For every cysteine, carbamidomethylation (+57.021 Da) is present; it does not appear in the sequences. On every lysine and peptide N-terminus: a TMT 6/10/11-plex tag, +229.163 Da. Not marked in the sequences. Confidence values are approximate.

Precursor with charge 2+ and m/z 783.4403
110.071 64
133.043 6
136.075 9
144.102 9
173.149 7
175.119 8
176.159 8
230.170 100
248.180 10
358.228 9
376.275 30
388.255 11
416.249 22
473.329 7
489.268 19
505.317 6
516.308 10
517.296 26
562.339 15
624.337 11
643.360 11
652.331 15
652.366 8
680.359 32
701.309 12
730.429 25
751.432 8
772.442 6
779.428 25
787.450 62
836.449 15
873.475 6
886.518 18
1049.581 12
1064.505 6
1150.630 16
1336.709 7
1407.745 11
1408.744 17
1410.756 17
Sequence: WTYVGPAGEK (99%)
Molecular formula: C68[13C]8H114N14[15N]2O19; Mass error: +0.3 ppm; Residues whose order the peaks leave open: P6-A7
Interpreted peaks: y1 +K at 376.275, y2 +E at 505.317, y3 +G at 562.339, y5 +PA at 730.429, y6 +G at 787.450, y7 +V at 886.518, y8 +Y at 1049.581, y9 +T at 1150.630, b1 +W at 416.249, b2 +T at 517.296, b3 +Y at 680.359, b4 +V at 779.428, b5 +G at 836.449, a1 at 388.255, a3 at 652.366, a4 at 751.432, immonium Y at 136.075, intact tag at 230.170

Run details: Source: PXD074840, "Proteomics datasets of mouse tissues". Biological source: Mus musculus. Tissue lysis in RIPA, acetone precipitation, trypsin digestion, TMT11plex labelling, ZIC-HILIC glycopeptide enrichment; Vanquish Neo nanoLC, Orbitrap Exploris 240, DDA stepped HCD. Sample details: strain: C57BL/6N; sex: male and female mixed in TMT set. Proteins were subjected to digestion with trypsin. Data were collected with HCD fragmentation on Orbitrap Exploris 240.